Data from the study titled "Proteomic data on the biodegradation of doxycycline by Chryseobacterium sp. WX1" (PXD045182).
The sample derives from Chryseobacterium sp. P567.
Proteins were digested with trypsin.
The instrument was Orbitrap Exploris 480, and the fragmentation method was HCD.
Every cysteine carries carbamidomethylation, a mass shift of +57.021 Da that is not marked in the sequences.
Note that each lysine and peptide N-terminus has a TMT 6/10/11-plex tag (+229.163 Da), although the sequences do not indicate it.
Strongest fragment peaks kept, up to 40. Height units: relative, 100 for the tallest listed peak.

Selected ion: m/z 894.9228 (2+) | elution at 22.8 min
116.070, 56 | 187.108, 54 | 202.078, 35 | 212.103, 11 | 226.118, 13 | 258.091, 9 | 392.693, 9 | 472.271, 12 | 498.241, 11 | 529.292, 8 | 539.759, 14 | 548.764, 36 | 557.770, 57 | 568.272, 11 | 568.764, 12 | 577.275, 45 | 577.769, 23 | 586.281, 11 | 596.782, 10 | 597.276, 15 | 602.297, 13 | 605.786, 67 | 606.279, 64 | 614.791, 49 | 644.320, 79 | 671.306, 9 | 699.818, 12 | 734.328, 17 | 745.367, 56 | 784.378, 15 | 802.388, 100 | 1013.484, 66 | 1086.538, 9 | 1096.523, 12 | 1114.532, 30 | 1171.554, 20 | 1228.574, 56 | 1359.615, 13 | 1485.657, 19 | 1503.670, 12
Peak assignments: 116.070 y1 +P, 187.108 y2 +A, 472.271 b3 +AGN, 529.292 b4 +G, 644.320 b5 +D, 745.367 b6 +T, 802.388 b7 +G, 1013.484 b9 +PN, 1114.532 b10 +T, 1171.554 b11 +G, 1228.574 b12 +G, 1359.615 b13 +M, 1503.670 b15 +GS, 784.378 b7-H2O, 1096.523 b10-H2O, 1485.657 b15-H2O, 1086.538 a10, 212.103 int(PN)
Proposed peptide: AGNGDTGPNTGGMGSVAP 99%
Molecular formula: C69[13C]4H118N21[15N]O28S | Calculated monoisotopic mass: 1787.8311 Da | Mass error: -0.0 ppm | Source protein: Phosphoribosylamine--glycine ligase (purD, A0A0N0ZY82) | Residues: 214-231 | Specificity: one end was not made by the enzyme